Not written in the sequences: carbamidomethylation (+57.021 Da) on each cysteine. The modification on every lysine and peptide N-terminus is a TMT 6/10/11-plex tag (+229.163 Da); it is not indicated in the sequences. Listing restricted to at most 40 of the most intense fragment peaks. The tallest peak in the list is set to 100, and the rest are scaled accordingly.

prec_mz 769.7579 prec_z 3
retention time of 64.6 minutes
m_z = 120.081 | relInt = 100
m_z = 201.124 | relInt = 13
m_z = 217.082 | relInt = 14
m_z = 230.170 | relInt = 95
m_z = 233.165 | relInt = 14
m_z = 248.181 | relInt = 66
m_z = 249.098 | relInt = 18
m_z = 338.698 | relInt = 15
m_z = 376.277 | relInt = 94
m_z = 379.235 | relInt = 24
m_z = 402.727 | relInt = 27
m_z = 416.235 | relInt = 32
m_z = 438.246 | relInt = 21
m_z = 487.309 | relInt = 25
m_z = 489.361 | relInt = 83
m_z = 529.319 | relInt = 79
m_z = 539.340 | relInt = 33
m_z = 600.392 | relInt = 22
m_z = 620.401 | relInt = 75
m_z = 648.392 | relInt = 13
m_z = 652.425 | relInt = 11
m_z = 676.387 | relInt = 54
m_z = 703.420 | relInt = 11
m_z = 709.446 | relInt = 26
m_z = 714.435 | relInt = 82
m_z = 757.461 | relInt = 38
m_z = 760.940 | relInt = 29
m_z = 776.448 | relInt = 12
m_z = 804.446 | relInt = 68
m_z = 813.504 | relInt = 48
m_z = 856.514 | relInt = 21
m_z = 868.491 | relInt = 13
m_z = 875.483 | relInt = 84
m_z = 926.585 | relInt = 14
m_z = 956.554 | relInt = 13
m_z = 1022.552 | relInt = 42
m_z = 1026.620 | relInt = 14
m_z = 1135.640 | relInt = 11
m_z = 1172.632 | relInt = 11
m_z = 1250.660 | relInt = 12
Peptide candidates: {"GELFQAFIDTAQHMLK": "99%"}
Formula: C100[13C]8H169N23[15N]2O28S; Mass error: +0.9 ppm; Protein match: Gamma-tubulin complex component (Tubgcp4, A6HPM6); Protein positions: 366-381; Species: Rattus norvegicus
Marked peaks: 120.081 F immonium; 217.082 int DT; 230.170 cleaved tag; 376.277 y1; 379.235 y4(2+); 416.235 b2; 489.361 y2; 529.319 b3; 620.401 y3; 648.392 a4; 676.387 b4; 757.461 y4; 776.448 a5; 804.446 b5; 868.491 y5-NH3; 875.483 b6; 956.554 y6; 1022.552 b7; 1135.640 b8; 1172.632 y8; 1250.660 b9

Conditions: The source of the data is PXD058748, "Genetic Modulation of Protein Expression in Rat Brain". The origin of the sample is Rattus norvegicus. Sample conditions: material: whole brain. The digestion used trypsin. Instrument: Orbitrap Fusion; fragmentation: HCD.